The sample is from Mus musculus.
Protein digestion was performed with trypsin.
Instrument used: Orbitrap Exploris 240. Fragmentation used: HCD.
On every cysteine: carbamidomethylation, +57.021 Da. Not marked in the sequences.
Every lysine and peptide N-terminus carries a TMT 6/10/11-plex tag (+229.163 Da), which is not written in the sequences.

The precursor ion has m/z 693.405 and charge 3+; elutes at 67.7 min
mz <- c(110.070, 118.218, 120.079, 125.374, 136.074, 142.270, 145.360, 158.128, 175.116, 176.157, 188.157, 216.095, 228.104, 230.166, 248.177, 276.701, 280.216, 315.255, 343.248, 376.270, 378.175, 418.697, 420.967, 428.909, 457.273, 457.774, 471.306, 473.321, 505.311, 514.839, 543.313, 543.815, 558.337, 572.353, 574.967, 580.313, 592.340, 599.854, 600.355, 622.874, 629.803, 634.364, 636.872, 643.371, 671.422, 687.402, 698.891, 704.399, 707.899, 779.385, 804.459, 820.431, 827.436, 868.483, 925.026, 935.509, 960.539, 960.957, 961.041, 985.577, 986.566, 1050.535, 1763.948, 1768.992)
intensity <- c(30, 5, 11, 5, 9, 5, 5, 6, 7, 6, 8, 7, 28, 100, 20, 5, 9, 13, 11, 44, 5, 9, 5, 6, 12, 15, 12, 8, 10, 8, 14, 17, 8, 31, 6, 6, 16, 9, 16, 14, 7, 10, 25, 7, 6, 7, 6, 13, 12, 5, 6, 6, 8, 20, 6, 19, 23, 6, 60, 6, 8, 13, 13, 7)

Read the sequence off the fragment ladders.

Precursor m/z 693.405, charge 3+, neutral mass 2077.193 Da.

Stepping through the y ions from the C-terminus, beginning from water plus a proton (19.018):
y1 376.270: +357.252 = K(+229.16)
y2 505.311: +129.041 = E
y3 592.340: +87.029 = S
y? 935.509: +343.169 = a stretch of undetermined residues
y? 1050.535: +115.026 = D
Step from the last y ion to MH+: 1027.67 = a stretch of undetermined residues

b ladder (N-terminus first), start = proton (1.007):
b1 343.248: +342.241 = L/I with the terminal +229.16
b2 471.306: +128.058 = Q
b3 558.337: +87.031 = S
b4 671.422: +113.085 = L/I

Across the two ladders, b 671.422 to the complement of y 1050.535: 357.25 = K(+229.16)

Putting the steps together: LQSLKD[gap 343.169]SEK. This is not a full sequence. Read L as L or I.

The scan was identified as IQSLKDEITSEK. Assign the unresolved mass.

343.169: EIT, 343.174 by calculation
Whole peptide: calculated 2077.224 Da, measured 2077.193.

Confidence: near certain, 99%
Fragment matches: 230.166 tag ion | 315.255 a(1) | 343.248 b(1) | 376.270 y(1) | 471.306 b(2) | 505.311 y(2) | 514.839 b(5)²⁺ | 558.337 b(3) | 572.353 b(6)²⁺ | 592.340 y(3) | 636.872 b(7)²⁺ | 671.422 b(4) | 687.402 prec-H2O³⁺ | 704.399 y(8)²⁺ | 804.459 y(10)²⁺ | 868.483 y(11)²⁺ | 935.509 y(6) | 1050.535 y(7)